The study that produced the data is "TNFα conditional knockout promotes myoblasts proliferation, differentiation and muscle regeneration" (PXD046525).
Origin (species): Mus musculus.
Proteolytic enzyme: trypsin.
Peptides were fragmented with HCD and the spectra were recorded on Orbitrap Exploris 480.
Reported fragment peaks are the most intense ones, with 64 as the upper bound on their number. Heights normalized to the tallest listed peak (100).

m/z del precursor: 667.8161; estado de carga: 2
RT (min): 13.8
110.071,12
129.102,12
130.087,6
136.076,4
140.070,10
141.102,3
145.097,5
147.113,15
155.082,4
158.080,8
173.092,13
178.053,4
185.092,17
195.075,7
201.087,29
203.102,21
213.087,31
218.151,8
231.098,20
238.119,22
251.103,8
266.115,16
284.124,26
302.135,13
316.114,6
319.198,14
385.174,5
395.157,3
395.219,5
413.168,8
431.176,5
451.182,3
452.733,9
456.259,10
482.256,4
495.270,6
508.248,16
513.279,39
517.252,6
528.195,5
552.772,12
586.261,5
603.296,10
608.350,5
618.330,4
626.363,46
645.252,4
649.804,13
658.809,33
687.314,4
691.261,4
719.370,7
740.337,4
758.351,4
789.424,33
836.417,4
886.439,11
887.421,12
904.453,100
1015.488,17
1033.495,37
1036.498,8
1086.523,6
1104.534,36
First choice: ETAEN[Deamidated]YLGHTAK
Match confidence: almost certain, 99%
Modified residues: deamidation on N5 | Elemental formula: C57H87N15O22 | Theoretical neutral mass: 1333.6150 Da | Cleavages seen: 11 of 11 | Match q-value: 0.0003 | Source protein: Stress-70 protein, mitochondrial (Hspa9, P38647) | Position in protein: 176-187 | Organism: Mus musculus | Observed mass: 1333.618 Da
Explained peaks: y8 at 904.453; y6 at 626.363; y5 at 513.279; y9 at 1033.495; y10 at 1104.534; y7 at 789.424; p-H2O 2+ at 658.809; b2-H2O at 213.087; internal AE at 201.087; b3-H2O at 284.124; a2 at 203.102; b2 at 231.098; y9-H2O at 1015.488; y9-H2O 2+ at 508.248; y1 at 147.113; y3 at 319.198; internal TA at 173.092; b3 at 302.135; y10 2+ at 552.772; y8-NH3 at 887.421; y1-H2O at 129.102; Imm-H at 110.071; y8-H2O at 886.439; y11 2+ at 603.296; y4 at 456.259; y8 2+ at 452.733; b4-H2O at 413.168; y2 at 218.151; y5-H2O at 495.270; internal AEN[Deamidated] at 316.114; y1-NH3 at 130.087; y9 2+ at 517.252; y10-H2O at 1086.523; y7 2+ at 395.219; internal TA-CO at 145.097; b4 at 431.176; y6-H2O at 608.350; b5-H2O at 528.195; Imm-Y at 136.076; internal TA-H2O at 155.082; b6-H2O at 691.261